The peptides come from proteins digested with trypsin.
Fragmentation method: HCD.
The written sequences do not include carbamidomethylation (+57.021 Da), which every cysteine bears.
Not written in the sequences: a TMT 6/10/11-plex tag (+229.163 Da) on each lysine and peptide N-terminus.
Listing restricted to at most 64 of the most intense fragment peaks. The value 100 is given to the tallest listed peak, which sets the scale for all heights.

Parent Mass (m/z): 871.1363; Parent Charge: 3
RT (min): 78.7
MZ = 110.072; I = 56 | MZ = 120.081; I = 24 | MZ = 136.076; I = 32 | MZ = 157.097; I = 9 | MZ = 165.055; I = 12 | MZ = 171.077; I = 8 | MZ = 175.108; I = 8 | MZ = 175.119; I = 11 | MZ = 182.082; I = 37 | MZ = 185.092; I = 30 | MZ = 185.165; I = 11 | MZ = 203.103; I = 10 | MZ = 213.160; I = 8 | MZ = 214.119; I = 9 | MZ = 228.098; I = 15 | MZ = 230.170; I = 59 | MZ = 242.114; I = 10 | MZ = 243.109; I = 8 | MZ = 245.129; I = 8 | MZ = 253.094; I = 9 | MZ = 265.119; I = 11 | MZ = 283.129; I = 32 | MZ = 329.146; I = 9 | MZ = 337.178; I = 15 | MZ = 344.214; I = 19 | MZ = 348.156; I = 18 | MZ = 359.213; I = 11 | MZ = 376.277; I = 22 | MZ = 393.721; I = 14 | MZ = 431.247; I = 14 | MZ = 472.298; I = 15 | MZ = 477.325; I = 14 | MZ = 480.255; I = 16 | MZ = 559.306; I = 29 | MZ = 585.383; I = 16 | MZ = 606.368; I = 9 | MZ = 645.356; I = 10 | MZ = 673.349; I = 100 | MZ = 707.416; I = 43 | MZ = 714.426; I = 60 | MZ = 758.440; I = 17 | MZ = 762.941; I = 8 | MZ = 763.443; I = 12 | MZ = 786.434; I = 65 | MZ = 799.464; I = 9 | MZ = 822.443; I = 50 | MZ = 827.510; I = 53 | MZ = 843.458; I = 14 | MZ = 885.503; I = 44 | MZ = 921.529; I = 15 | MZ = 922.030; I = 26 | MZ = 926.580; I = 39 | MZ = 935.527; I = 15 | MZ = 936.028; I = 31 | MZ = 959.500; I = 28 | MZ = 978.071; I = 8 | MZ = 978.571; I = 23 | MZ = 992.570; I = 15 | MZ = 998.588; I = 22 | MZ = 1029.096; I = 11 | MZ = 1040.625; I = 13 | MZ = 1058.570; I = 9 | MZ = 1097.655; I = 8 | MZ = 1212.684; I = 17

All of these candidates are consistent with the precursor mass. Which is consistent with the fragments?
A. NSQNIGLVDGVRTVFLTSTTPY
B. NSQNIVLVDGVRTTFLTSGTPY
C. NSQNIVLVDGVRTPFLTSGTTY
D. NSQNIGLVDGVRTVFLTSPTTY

C fits best. The b and y ion matches total 7 for A, 11 for B, 13 for C and 8 for D.

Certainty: very high
Fragment matches: y1 182.08 | y2 283.13 | b1 344.21 | b2 431.25 | b3 559.31 | b4 673.35 | b5 786.43 | b6 885.50 | b7 998.59 | b8 1097.66 | b9 1212.68 | b12++ 762.94 | b15++ 935.53 | y2-H2O 265.12 | a4 645.36 | a5 758.44 | immonium F 120.08 | immonium Y 136.08 | cleaved tag 230.17 | b12++ isotope 763.44 | b15++ isotope 936.03